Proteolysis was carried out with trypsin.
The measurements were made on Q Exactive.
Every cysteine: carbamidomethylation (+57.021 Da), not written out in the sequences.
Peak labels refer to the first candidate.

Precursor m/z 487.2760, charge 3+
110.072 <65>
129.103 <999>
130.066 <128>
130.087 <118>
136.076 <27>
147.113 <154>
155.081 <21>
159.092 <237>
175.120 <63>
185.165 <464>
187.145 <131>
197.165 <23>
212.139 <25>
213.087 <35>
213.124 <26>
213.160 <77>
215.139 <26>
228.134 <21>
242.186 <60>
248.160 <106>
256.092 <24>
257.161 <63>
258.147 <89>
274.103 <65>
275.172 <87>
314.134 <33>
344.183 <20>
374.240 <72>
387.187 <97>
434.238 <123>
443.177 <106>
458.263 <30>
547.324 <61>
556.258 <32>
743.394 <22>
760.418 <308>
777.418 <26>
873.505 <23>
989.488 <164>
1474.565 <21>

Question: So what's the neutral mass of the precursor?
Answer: First m/z − 1.00728, then × 3: 1458.806 Da.

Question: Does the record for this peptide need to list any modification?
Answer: Negative.

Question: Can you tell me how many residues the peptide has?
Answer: Number of residues: 12.

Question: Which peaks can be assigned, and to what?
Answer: y1 147.113, y2 248.160, y3 434.238, y4 547.324, y6 777.418, y8 989.488, y1-H2O 129.103, y1-NH3 130.087, b2-H2O 212.139, b2-NH3 213.124, internal PDT 314.134, internal TEI 344.183, internal PDTE 443.177, internal PDTEI 556.258, Imm-W 159.092

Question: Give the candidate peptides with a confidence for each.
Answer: KTLKPDTEIWTK
Reliability: almost certain

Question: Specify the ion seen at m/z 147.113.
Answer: For m/z 147.113, the assignment is y1: the last residue (K), charge 1+.

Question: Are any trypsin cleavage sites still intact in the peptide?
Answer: 1 (after K1).

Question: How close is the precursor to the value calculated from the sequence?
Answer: The deviation from the calculated m/z of 487.2767 is -1.4 ppm.